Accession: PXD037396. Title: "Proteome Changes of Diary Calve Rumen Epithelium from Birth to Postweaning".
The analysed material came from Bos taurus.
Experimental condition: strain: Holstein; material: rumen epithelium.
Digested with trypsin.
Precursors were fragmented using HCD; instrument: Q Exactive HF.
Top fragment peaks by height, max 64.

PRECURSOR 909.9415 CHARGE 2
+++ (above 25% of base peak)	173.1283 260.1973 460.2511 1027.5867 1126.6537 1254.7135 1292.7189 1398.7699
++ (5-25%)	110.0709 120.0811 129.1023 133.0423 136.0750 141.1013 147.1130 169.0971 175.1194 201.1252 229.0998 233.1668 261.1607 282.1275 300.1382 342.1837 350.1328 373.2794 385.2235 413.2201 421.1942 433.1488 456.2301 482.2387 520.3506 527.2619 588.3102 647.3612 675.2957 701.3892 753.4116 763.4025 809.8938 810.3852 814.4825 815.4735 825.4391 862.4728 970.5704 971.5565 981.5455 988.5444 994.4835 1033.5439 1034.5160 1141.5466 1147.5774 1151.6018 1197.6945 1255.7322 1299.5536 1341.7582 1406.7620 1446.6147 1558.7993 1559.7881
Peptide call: SIYGEKFDDEN(+0.98)FILK
Probability: 95%
Mods: deamidation on N11
Formula: C84H123N17O28
Precursor mass error: -2.1 ppm
Share of listed intensity explained: 20%
Cleavages seen: 7 of 14
Precursor neutral mass: 1817.868 Da
Fragment matches: 147.11 -> y1, 260.20 -> y2, 373.28 -> y3, 520.35 -> y4, 994.48 -> y8, 1141.55 -> y9, 809.89 -> y13²⁺, 201.13 -> b2, 413.22 -> b7²⁺, 1299.55 -> b11, 1446.61 -> b12, 129.10 -> y1-H2O, 173.13 -> a2, 120.08 -> imm. F, 136.08 -> imm. Y